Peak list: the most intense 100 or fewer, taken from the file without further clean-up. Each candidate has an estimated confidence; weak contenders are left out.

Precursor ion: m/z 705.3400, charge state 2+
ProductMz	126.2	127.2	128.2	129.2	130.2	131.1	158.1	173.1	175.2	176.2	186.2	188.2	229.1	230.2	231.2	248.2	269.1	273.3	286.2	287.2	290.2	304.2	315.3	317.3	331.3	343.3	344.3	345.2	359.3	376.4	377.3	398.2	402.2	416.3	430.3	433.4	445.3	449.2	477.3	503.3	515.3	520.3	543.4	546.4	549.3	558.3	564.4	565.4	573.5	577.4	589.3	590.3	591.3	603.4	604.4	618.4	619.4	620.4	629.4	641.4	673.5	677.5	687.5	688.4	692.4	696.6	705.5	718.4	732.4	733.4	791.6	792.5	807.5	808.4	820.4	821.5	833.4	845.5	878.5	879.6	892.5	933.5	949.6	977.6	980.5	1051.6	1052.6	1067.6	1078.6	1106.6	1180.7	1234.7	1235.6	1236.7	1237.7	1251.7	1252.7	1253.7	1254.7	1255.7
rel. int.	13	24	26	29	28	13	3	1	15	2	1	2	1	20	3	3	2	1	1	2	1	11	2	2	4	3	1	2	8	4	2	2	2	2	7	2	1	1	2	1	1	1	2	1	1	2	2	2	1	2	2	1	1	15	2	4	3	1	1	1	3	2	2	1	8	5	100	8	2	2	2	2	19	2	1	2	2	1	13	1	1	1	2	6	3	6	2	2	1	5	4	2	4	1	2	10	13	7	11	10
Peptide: (tmt)-EAFDDAVEER (confident, 99%)
PTMs: a TMT 6/10/11-plex tag on the N-terminus | Cleavages seen: 9 of 9 | Protein: Isoform 2 of Histone-binding protein RBBP4 (RBBP4, Q09028-2) | Position in protein: 5-14
Assigned peaks: 158.1 [y1-NH3], 175.2 [y1], 286.2 [y2-H2O], 287.2 [y2-NH3], 304.2 [y2], 331.3 [a1], 359.3 [b1], 402.2 [a2], 416.3 [y3-NH3], 430.3 [b2], 433.4 [y3], 515.3 [y4-NH3], 549.3 [a3], 577.4 [b3], 603.4 [y5], 604.4 [y5 isotope], 692.4 [b4], 696.6 [precursor-H2O^2], 718.4 [y6], 807.5 [b5], 808.4 [b5 isotope], 833.4 [y7], 878.5 [b6], 879.6 [b6 isotope], 949.6 [a7], 977.6 [b7], 980.5 [y8], 1051.6 [y9], 1052.6 [y9 isotope], 1078.6 [a8], 1106.6 [b8], 1235.6 [b9], 1236.7 [b9 isotope]

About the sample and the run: Organism(s): Homo sapiens. The peptides come from proteins digested with trypsin. Setup: Orbitrap Fusion, HCD. Expect fragment mass errors of up to 0.5 m/z.